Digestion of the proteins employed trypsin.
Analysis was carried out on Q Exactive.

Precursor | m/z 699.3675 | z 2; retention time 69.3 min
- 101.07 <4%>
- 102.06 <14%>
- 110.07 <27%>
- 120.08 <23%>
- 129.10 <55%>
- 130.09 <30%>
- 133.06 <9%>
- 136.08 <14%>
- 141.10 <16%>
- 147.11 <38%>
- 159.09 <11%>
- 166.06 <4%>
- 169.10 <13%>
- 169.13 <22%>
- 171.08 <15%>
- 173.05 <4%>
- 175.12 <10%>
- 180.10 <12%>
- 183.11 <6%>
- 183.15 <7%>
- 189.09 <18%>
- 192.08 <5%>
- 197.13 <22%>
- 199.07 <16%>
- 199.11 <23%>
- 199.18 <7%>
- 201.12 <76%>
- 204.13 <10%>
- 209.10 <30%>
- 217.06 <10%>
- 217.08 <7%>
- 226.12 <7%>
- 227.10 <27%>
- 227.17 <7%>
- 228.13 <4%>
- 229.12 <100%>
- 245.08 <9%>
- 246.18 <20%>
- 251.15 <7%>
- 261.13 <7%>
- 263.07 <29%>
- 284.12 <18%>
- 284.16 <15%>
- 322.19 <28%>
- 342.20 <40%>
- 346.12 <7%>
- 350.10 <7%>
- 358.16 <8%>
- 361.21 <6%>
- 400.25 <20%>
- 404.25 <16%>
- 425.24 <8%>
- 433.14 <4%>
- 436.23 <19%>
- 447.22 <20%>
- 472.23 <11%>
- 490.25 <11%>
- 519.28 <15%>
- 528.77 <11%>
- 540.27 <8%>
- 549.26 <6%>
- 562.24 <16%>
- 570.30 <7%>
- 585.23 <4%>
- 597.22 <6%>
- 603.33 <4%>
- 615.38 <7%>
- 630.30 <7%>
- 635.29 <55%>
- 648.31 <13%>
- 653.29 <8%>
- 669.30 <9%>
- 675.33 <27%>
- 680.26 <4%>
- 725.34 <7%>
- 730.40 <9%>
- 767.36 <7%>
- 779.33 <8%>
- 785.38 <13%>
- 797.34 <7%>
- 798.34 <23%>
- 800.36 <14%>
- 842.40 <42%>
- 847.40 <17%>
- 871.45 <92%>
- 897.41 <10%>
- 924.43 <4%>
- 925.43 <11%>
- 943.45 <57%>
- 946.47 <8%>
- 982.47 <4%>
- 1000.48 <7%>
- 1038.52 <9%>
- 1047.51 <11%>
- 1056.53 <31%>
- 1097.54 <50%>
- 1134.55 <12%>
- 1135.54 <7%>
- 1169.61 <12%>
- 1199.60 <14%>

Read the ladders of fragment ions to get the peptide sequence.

The precursor, m/z 699.3675 with charge state 2+, has neutral mass 1396.720 Da.

y ladder, starting at 19.018 for water plus a proton, read from the C-terminus:
y1 147.11: +128.09 = K
y2 246.18: +99.07 = V
y4 404.25: +158.07 = a mass that would fit A + S, or G + T
y5 519.28: +115.03 = D
y6 648.31: +129.03 = E
y7 785.38: +137.07 = H
y8 842.40: +57.02 = G
y9 943.45: +101.05 = T
y10 1056.53: +113.08 = L/I
y11 1169.61: +113.08 = L/I
Mass difference, last y ion to MH+: 228.12 = a mass that would fit D + L/I, or E + V

Beginning at a proton (1.007), read the b ions from the N-terminus:
b2 229.12: +228.11 = a mass that would fit D + L/I, or E + V, or M + P
b3 342.20: +113.08 = L/I

Together the steps give [228.11]LLTGHED[158.07]VK, with each open stretch written as its mass. Mass does not tell L from I, so L stands for either.

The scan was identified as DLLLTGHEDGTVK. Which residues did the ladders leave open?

Gap 228.11 -> DL (228.111)
Gap 158.07 -> GT (158.069)
The whole peptide comes to 1396.720 Da, against 1396.720 measured.

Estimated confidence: very strong, 99%
Interpreted peaks: y1+ (147.11); y2+ (246.18); y4+ (404.25); y5+ (519.28); y6+ (648.31); y7+ (785.38); y8+ (842.40); y9+ (943.45); y9++ (472.23); y10+ (1056.53); y10++ (528.77); y11+ (1169.61); b2+ (229.12); b3+ (342.20); y1-H2O+ (129.10); y1-NH3+ (130.09); y6-H2O+ (630.30); y7-H2O+ (767.36); y9-H2O+ (925.43); y10-H2O+ (1038.52); a2+ (201.12); imm E (102.06); imm H (110.07)